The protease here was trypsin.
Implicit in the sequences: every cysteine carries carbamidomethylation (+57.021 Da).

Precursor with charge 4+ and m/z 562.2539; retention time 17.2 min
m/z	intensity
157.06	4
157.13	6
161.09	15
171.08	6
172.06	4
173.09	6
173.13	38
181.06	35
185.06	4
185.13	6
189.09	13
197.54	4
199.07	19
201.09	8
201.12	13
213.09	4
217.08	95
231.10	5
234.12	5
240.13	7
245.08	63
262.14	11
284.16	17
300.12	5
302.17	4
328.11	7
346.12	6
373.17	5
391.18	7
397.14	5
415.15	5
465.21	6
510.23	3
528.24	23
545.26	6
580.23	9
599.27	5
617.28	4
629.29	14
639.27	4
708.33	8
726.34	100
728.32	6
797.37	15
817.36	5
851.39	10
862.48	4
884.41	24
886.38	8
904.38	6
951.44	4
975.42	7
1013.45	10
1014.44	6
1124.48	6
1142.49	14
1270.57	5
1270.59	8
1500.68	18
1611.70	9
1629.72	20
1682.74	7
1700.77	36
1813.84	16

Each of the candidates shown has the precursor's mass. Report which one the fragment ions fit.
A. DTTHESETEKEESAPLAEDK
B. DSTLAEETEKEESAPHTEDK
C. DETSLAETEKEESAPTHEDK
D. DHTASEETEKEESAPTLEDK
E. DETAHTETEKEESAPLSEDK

Chosen: C (DETSLAETEKEESAPTHEDK).

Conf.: 0.99
Fragment annotation:
157.13 → internal LA-CO
161.09 → internal TS-CO
171.08 → internal TS-H2O
173.09 → internal AE-CO
173.13 → internal SL-CO
185.13 → internal LA
189.09 → internal TS
201.09 → internal AE
201.12 → internal SL
213.09 → internal ET-H2O
217.08 → a2
231.10 → internal ET
245.08 → b2
262.14 → y2
284.16 → internal TSL-H2O
302.17 → internal TSL
328.11 → b3-H2O
346.12 → b3
373.17 → y3-H2O
391.18 → y3
415.15 → b4-H2O
465.21 → internal PTHE
510.23 → y4-H2O
528.24 → y4
580.23 → internal PTHED
599.27 → b6-H2O
617.28 → b6
629.29 → y5
708.33 → y6-H2O
726.34 → y6
797.37 → y7
884.41 → y8
1013.45 → y9
1124.48 → y10-H2O
1142.49 → y10
1270.59 → y11
1500.68 → y13
1611.70 → y14-H2O
1629.72 → y14
1682.74 → y15-H2O
1700.77 → y15
1813.84 → y16